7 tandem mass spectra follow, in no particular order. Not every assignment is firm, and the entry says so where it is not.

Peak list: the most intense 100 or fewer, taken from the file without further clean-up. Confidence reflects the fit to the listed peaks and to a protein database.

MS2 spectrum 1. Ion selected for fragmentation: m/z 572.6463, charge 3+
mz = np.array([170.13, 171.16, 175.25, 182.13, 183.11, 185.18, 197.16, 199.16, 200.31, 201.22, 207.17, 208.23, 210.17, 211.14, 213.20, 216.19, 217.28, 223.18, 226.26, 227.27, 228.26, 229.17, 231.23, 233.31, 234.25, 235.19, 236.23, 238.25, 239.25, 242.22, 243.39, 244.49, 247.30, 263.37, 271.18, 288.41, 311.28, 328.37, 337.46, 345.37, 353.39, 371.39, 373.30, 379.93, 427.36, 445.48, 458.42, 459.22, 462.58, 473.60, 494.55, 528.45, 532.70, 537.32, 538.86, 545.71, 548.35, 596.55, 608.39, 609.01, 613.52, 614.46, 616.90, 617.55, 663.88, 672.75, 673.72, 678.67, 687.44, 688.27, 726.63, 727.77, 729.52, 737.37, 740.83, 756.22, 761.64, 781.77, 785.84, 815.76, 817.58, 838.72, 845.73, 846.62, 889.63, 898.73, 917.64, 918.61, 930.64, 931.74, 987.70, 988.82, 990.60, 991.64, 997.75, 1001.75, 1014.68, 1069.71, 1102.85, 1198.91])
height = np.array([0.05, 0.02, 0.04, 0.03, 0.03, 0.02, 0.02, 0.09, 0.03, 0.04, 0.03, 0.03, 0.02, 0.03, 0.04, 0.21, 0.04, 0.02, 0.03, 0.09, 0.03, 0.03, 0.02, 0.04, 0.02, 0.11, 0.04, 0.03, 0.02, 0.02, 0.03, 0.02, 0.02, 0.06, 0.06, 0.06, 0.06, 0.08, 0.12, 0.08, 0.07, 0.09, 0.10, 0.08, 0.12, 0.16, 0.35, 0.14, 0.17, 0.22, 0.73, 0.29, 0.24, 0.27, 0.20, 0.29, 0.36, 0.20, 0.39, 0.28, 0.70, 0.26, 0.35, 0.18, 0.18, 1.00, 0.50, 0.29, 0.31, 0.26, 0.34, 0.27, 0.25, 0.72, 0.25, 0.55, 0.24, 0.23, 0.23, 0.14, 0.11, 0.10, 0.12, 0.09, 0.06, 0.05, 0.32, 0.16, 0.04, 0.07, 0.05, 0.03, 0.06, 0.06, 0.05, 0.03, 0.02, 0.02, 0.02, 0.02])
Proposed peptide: [+57.0215]-WEKLDNFINRPVK (0.80); else WE[+57.0215]KLDNFINRPVK (0.05)
The peaks do not settle the modification site.
Protein: Bifunctional ligase/repressor BirA (birA, P06709)
Measured neutral mass: 1714.917 Da
Peak labels for the leading candidate:
672.75 y11^2
494.55 y8^2
737.37 y12^2
613.52 y5
608.39 y10^2
726.63 y6
687.44 b10^2
678.67 b10-H2O^2
729.52 b5
785.84 b12^2
216.19 a1
596.55 y5-NH3 or b4-H2O
373.30 b2
345.37 a2
990.60 b7
987.70 y8
988.82 y8 isotope
1102.85 y9

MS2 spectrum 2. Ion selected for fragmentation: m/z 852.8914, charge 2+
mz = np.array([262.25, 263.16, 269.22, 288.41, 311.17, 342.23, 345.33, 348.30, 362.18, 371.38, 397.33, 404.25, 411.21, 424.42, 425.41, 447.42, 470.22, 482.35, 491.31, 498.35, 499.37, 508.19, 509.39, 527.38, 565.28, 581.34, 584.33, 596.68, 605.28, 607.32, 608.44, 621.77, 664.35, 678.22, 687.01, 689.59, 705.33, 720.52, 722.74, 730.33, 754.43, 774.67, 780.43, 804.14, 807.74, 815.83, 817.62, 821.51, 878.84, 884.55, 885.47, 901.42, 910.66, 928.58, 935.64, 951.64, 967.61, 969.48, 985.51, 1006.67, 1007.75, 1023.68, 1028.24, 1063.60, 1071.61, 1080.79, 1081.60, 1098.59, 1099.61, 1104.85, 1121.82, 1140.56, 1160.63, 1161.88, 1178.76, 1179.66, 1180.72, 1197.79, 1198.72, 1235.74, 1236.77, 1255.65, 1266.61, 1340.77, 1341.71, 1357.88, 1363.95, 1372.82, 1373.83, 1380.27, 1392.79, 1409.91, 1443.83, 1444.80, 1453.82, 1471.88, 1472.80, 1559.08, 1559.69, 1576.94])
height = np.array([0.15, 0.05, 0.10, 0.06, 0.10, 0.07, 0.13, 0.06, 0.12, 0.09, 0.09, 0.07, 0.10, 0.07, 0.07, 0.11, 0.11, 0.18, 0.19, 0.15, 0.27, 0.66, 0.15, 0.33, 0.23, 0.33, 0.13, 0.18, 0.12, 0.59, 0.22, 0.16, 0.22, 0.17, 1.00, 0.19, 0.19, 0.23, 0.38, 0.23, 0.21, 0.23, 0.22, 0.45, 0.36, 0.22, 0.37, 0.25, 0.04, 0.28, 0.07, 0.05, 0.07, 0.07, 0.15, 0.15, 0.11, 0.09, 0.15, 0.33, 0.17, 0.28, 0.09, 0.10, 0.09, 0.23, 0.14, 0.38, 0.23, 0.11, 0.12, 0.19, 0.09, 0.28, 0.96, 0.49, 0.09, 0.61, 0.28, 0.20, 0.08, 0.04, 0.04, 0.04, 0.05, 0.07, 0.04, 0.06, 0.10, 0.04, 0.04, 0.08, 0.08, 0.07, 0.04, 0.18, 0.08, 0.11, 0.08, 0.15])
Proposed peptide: FNAH[+57.0215]GDANTIVC[+57.0215]NSK (0.65); else FNAHGD[+57.0215]ANTIVC[+57.0215]NSK (0.05)
The peaks do not settle the modification site.
Measured neutral mass: 1703.768 Da
Peak labels for the leading candidate:
687.01 y12^2
1178.76 y11
508.19 y4
1197.79 b11
607.32 y5
1179.66 y11 isotope
722.74 y13^2
1098.59 b10
527.38 b4
1006.67 y9
884.55 b8
1198.72 b11 isotope
499.37 a4
821.51 y7
720.52 y6
1099.61 b10 isotope
608.44 y5 isotope
491.31 y4-NH3
1471.88 b13
1007.75 y9 isotope
985.51 b9
935.64 y8
262.25 b2
584.33 b5
967.61 b9-H2O
1160.63 y11-H2O
1443.83 y13
1472.80 b13 isotope
1444.80 y13 isotope
885.47 b8 isotope
1357.88 b12
348.30 y3
1372.82 y12
1453.82 b13-H2O
1340.77 b12-NH3

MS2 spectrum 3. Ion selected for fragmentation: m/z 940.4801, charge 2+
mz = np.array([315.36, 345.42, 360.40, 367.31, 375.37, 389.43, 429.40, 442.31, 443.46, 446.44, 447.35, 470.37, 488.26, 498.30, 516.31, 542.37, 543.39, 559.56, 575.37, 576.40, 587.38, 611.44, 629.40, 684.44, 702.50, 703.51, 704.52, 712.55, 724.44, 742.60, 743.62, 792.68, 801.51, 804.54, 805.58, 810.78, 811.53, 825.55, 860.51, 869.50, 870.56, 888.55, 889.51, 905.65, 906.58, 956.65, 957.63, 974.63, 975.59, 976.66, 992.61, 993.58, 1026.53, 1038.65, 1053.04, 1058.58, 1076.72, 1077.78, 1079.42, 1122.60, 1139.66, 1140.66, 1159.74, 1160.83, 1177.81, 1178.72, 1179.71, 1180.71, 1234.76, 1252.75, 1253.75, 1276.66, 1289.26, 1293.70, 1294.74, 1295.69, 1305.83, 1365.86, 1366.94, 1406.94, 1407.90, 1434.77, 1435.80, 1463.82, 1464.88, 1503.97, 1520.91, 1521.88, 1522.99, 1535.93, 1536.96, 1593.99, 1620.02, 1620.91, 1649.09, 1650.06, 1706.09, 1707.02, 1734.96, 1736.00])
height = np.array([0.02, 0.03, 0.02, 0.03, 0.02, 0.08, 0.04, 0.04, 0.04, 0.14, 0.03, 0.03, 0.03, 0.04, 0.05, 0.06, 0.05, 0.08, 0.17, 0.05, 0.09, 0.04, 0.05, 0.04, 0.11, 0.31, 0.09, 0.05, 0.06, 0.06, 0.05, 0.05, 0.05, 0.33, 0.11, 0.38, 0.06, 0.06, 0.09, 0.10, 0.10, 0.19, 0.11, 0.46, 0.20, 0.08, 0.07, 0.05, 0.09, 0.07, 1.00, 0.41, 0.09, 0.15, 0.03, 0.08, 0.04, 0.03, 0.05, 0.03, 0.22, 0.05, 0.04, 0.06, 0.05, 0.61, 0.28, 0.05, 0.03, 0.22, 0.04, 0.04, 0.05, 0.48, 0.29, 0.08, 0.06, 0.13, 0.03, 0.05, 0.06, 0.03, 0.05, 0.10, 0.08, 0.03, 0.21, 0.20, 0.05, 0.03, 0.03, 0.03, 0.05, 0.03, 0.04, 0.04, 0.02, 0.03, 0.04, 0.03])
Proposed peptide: unidentified
Measured neutral mass: 1878.946 Da

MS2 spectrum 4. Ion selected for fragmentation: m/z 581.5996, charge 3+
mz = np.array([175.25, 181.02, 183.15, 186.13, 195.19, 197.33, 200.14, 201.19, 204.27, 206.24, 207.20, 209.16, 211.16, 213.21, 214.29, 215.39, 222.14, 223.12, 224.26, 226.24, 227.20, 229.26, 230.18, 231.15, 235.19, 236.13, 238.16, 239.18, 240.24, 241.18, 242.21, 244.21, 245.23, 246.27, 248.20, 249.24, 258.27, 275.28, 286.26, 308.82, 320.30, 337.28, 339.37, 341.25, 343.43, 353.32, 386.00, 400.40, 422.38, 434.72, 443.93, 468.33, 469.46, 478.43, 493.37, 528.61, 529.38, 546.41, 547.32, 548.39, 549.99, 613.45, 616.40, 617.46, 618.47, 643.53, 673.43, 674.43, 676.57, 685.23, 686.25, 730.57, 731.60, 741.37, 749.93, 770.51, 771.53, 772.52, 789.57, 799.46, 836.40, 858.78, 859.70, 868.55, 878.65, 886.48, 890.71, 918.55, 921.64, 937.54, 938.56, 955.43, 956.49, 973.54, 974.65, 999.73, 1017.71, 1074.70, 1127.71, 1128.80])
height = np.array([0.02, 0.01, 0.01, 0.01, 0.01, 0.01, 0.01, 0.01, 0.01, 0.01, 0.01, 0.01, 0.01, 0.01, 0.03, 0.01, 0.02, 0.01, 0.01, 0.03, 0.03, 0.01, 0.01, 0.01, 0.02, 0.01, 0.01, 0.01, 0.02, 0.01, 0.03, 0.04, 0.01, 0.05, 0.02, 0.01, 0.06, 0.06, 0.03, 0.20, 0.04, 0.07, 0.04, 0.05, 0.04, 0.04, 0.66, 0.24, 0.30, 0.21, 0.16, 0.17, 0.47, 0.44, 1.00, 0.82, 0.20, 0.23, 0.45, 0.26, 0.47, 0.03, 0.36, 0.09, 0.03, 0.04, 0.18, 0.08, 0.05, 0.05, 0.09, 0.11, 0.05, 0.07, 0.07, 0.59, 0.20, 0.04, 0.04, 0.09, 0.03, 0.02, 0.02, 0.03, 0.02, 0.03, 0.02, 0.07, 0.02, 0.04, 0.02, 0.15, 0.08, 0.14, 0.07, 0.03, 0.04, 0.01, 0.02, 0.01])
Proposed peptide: [+27.9949]-GPHHLDNSSPGPGSEAR (0.75)
Measured neutral mass: 1741.777 Da
Peak labels:
386.00 y8^2
770.51 y8
478.43 b9-H2O^2
616.40 y6
400.40 b7^2
434.72 b8-H2O^2
308.82 y6^2
771.53 y8 isotope
673.43 y7
443.93 b8^2
955.43 b9-H2O
973.54 b9
799.46 b7
617.46 y6 isotope
674.43 y7 isotope
974.65 b9 isotope
337.28 y7^2
246.27 y2
320.30 b3
886.48 b8
175.25 y1

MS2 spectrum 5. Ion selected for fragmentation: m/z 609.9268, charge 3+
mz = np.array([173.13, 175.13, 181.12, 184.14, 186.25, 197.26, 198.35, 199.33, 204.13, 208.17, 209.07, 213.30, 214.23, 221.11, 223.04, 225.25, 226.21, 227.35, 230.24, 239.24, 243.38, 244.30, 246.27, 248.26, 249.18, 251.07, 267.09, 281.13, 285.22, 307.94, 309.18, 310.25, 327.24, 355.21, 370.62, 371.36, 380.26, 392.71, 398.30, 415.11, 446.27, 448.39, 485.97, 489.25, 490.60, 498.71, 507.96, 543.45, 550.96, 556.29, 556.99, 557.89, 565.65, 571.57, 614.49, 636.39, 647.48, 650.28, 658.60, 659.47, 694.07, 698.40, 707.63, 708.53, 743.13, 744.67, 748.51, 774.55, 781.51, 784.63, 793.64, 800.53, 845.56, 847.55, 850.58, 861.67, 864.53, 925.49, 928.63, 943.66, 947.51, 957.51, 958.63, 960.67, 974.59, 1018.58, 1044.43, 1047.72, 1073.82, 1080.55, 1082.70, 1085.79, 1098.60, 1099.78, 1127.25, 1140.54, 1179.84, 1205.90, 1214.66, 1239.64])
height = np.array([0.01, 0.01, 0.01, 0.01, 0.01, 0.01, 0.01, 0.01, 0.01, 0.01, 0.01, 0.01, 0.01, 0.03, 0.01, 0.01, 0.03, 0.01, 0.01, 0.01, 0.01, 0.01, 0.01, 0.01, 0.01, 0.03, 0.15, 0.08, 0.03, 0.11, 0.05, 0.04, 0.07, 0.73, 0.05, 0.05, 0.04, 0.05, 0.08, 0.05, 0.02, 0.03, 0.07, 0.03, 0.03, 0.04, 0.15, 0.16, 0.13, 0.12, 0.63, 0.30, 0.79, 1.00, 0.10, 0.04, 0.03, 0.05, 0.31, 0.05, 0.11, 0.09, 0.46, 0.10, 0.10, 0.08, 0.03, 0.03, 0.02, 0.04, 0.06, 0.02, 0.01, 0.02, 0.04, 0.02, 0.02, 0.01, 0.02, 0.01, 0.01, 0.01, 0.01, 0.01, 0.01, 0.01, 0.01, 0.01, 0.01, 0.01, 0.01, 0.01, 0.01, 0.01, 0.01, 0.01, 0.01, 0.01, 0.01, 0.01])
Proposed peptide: QNTAWDTETS[+79.9663]PRGER (0.90); else QNTAWDTET[+79.9663]SPRGER (0.05)
The peaks do not settle the modification site.
Modified residues: phosphorylation on S10
Theoretical neutral mass: 1826.7585 Da
Mass error: +0.1 ppm
Matched intensity: 46%
Protein: Trinucleotide repeat-containing gene 6A protein (TNRC6A, Q8NDV7)
Measured neutral mass: 1826.759 Da
Peak labels for the leading candidate:
565.65 y10-H3PO4^2
556.99 y9^2
707.63 y11^2
658.60 y11-H3PO4^2
507.96 y9-H3PO4^2
694.07 y12-H3PO4^2
307.94 y5^2
614.49 y10^2 or y5
743.13 y12^2
698.40 y11-H2O^2 or b6-H2O
398.30 b4-NH3
744.67 y13-H3PO4^2
327.24 b3-NH3
793.64 y13^2
415.11 b4
392.71 y7-H3PO4^2
850.58 y14^2
647.48 b11-H2O^2
226.21 b2-NH3
781.51 y6

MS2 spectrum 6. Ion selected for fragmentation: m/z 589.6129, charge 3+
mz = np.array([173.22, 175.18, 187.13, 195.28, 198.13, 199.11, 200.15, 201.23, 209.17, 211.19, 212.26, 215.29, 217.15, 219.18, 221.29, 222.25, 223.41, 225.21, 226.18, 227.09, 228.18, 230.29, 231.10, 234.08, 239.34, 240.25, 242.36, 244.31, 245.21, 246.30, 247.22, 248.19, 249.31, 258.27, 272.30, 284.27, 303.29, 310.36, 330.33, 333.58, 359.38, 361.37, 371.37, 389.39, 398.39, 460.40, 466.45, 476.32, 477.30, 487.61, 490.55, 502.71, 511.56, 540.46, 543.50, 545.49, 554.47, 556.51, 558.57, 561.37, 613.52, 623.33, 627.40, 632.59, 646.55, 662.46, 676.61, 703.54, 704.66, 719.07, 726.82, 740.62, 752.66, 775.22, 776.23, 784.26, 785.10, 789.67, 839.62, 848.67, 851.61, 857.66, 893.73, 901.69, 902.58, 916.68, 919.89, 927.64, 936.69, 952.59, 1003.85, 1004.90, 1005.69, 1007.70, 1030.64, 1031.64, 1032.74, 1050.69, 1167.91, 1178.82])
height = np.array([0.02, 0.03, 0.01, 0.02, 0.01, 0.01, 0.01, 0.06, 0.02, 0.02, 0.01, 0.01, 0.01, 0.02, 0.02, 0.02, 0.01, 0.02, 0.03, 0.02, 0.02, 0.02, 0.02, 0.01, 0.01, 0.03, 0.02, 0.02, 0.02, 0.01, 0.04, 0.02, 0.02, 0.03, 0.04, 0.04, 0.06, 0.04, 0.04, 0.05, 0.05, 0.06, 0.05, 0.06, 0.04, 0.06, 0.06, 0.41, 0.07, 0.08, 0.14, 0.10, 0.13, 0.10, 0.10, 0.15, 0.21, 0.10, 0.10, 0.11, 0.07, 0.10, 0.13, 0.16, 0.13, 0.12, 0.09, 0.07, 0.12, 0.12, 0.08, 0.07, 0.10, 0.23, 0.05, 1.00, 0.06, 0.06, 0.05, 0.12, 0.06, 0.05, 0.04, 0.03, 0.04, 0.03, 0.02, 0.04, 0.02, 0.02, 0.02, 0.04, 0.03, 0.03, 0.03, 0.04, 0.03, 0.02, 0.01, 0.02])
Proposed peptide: AES[+27.9949]QSQEKM[+15.9949]DISTLR (0.45); else AESQS[+27.9949]QEKM[+15.9949]DISTLR (0.40)
The peaks do not settle the modification site.
Measured neutral mass: 1765.817 Da
Peak labels for the leading candidate:
784.26 y13^2
476.32 y4
490.55 y8^2
646.55 b11^2
662.46 y11^2
848.67 y14^2
726.82 y12^2
477.30 y4 isotope
201.23 b2
389.39 y3
851.61 y7
175.18 y1

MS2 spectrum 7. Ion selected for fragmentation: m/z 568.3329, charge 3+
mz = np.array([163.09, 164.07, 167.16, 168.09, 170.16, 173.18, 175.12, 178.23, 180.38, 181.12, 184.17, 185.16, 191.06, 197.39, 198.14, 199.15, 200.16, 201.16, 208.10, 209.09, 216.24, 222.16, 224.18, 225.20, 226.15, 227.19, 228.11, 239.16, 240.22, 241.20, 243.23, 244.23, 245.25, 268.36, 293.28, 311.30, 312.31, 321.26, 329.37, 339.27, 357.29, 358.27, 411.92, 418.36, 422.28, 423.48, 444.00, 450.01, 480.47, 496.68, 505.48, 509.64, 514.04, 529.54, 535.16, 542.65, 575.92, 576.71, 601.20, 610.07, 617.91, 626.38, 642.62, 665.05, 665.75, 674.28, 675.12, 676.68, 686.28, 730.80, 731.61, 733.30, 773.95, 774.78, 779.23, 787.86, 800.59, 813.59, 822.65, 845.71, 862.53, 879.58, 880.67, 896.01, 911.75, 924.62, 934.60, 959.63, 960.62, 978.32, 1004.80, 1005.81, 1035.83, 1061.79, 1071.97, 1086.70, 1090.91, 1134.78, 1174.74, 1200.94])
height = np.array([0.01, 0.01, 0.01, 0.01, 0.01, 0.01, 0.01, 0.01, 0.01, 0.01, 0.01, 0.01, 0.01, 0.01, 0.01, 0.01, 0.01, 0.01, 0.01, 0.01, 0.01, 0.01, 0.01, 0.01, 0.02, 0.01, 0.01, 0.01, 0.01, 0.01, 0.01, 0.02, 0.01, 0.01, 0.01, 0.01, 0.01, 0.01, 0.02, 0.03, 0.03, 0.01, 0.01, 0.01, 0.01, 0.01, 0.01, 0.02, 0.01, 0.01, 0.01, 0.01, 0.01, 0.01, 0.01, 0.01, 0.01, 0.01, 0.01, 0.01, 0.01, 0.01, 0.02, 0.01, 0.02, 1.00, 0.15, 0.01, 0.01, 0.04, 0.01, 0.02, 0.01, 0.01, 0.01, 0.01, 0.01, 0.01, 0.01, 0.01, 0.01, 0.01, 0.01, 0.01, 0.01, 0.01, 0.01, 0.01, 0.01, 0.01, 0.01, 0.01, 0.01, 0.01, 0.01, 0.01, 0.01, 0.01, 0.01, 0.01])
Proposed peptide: [+42.0106]-NSIPVSPVRPKPIEK (0.35)
Measured neutral mass: 1701.977 Da
Peak labels:
674.28 y12^2
730.80 y13^2
357.29 b3
339.27 b3-H2O
226.15 b2-H2O
329.37 a3
450.01 y12^3
358.27 b3 isotope

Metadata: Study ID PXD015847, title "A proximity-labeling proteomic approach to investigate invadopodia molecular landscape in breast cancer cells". The biological source of the sample is Homo sapiens. Protease: trypsin. For these measurements the instrument was LTQ Orbitrap Velos. Low-resolution MS/MS; allow 0.5 m/z on fragment masses.